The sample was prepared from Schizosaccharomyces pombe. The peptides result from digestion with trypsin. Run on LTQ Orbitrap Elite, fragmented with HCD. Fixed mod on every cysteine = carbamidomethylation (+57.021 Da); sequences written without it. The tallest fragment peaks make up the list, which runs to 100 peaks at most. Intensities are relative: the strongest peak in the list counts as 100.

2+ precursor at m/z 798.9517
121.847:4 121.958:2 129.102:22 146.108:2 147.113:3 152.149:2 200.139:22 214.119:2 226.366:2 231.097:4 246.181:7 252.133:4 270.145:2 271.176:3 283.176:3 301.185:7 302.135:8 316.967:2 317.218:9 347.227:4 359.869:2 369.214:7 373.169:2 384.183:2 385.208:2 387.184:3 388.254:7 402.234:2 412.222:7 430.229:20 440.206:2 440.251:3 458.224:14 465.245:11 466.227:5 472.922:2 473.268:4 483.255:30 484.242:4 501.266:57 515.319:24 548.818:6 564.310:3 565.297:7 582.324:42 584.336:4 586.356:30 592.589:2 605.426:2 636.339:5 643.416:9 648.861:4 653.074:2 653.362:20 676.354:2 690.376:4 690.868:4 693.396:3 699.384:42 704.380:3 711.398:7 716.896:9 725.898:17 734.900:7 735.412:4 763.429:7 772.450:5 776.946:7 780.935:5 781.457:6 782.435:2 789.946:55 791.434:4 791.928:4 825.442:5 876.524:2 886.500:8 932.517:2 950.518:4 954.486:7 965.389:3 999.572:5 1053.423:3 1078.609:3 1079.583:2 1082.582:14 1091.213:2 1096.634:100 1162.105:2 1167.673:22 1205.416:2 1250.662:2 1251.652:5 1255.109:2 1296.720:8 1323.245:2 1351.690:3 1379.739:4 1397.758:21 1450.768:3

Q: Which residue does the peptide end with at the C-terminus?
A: K, lysine.

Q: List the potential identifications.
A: AKTEAPLNEKPATVK (confidence 0.99)

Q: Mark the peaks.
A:
129.102 → y1-H2O
147.113 → y1
200.139 → b2
231.097 → int. TE
246.181 → y2
252.133 → int. PAT-H2O
270.145 → int. PAT
283.176 → b3-H2O
301.185 → b3
302.135 → int. TEA
347.227 → y3
369.214 → int. PATV
402.234 → a4
412.222 → b4-H2O
430.229 → b4
473.268 → a5
483.255 → b5-H2O
484.242 → b5-NH3
501.266 → b5
515.319 → y5
548.818 → y10 2+
582.324 → int. PLNEK
584.336 → y11 2+
643.416 → y6
648.861 → y12 2+
676.354 → b13 2+
690.376 → y13-H2O 2+
690.868 → y13-NH3 2+
693.396 → b7-H2O
699.384 → y13 2+
711.398 → b7
716.896 → b14-H2O 2+
725.898 → b14 2+
763.429 → y14 2+
772.450 → y7
789.946 → precursor-H2O 2+
825.442 → b8
886.500 → y8
954.486 → b9
999.572 → y9
1078.609 → y10-H2O
1082.582 → b10
1096.634 → y10
1167.673 → y11
1250.662 → b12
1296.720 → y12
1379.739 → y13-H2O
1397.758 → y13
1450.768 → b14

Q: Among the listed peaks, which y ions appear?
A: y1, y2, y3, y5, y6, y7, y8, y9, y10, y11, y12, y13 and y14.

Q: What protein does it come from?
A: Small ribosomal subunit protein uS19A (rps1501, O94715), residues 71 to 85.